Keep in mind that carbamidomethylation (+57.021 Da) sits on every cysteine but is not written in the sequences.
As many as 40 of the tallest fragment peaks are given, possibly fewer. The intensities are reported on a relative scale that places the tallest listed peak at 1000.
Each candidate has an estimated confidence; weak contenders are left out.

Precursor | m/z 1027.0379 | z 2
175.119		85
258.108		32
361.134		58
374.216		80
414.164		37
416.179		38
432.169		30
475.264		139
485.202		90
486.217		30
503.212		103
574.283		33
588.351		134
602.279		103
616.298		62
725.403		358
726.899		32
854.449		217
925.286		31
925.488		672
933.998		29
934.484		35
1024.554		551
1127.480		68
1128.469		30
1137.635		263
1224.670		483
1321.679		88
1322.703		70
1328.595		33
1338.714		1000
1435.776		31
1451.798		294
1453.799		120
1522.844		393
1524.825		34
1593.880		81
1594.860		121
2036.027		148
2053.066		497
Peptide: VSSGEAALNSLVAEHLTAQR - confident, 99%
Modifications: none | Mass error: +0.6 ppm | Share of listed intensity explained: 83% | Bonds covered: 15 of 19 | Precursor neutral mass: 2052.061 Da | Order not fixed by the main ion series: V1-S2, S3-E5, A18-Q19
Explained peaks: 175.119 y1, 258.108 internal GEA, 361.134 internal SSGE, 374.216 y3, 475.264 y4, 574.283 a7, 588.351 y5, 602.279 b7, 725.403 y6, 854.449 y7, 925.488 y8, 933.998 y18++, 1024.554 y9, 1137.635 y10, 1224.670 y11, 1321.679 y12-NH3, 1338.714 y12, 1451.798 y13, 1522.844 y14, 1593.880 y15, 2053.066 p

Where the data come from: Species in the dataset: Spodoptera frugiperda and Trichoplusia ni. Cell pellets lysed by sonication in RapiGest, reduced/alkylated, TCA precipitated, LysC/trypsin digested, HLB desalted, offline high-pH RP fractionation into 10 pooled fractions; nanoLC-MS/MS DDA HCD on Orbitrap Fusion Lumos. Experimental condition: strain: High Five; material: cells; extract: tryptic peptides, high pH reversed-phase prefractionated; method: MaxQuant Andromeda peak list, HCD FTMS. For digestion, trypsin was used. The software merged each recognised isotope cluster into one peak at charge 1.